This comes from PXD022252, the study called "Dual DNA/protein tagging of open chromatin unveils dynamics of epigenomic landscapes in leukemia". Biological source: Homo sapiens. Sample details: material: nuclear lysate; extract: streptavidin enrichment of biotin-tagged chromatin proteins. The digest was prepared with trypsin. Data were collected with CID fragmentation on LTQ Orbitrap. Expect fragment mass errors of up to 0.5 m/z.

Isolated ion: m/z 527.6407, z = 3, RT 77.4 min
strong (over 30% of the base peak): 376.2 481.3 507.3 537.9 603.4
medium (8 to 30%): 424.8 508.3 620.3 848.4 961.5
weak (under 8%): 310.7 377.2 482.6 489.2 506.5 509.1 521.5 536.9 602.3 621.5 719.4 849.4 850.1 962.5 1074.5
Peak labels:
* 376.2 = y1 +K(tmt)
* 507.3 = y2 +M
* 620.3 = y3 +L
* 310.7 = y3++
* 719.4 = b4
* 848.4 = b5 +E
* 424.8 = b5++
* 961.5 = b6 +L
* 481.3 = b6++
* 1074.5 = b7 +L
* 537.9 = b7++
* 603.4 = b8++ +M
* 377.2 = y1 iso1
* 508.3 = y2 iso1
* 621.5 = y3 iso1
* 849.4 = b5 iso1
* 962.5 = b6 iso1
Sequence: (tmt)-VDFQELLMK(tmt) [0.99]
Formula: C67[13C]8H123N13[15N]2O19S
Calculated mass: 1579.9049 Da
Precursor mass error: -3.0 ppm
Backbone bonds with an ion: 5 of 8
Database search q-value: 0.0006
Species: Homo sapiens
Residues the ladder does not order: V1-Q4